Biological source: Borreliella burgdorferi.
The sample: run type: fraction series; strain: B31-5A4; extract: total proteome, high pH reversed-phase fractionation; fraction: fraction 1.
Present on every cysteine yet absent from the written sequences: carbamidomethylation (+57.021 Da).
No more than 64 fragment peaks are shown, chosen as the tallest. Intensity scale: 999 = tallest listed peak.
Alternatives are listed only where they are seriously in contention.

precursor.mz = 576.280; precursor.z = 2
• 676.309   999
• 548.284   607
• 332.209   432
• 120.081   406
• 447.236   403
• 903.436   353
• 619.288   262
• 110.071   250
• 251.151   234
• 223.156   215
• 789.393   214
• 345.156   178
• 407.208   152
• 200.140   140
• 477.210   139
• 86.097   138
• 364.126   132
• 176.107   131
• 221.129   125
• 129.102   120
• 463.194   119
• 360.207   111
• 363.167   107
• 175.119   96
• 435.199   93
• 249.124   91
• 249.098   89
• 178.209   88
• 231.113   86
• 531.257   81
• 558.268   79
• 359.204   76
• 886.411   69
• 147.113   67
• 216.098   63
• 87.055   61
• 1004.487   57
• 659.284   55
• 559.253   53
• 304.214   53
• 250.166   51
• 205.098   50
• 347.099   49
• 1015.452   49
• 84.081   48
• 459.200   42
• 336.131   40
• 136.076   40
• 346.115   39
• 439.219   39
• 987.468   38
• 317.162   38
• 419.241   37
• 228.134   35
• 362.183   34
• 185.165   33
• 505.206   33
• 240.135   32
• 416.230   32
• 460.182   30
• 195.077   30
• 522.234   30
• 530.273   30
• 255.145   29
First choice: TFNIGN[+0.9840]IKN[+0.9840]E, confident
Calculated monoisotopic mass: 1150.5506 Da | Explained intensity: 40% | Backbone bonds with an ion: 5 of 9 | Stretches of unproven order: T1-F2, N6-N9
Fragment matches:
84.081,imm K-NH3
86.097,imm L/I
87.055,imm N
120.081,imm F
221.129,a2
231.113,b2-H2O
249.124,b2
345.156,b3-H2O
363.167,b3
619.288,y5
659.284,y6-NH3
676.309,y6
789.393,y7
886.411,y8-NH3
903.436,y8
987.468,b9-NH3
1004.487,b9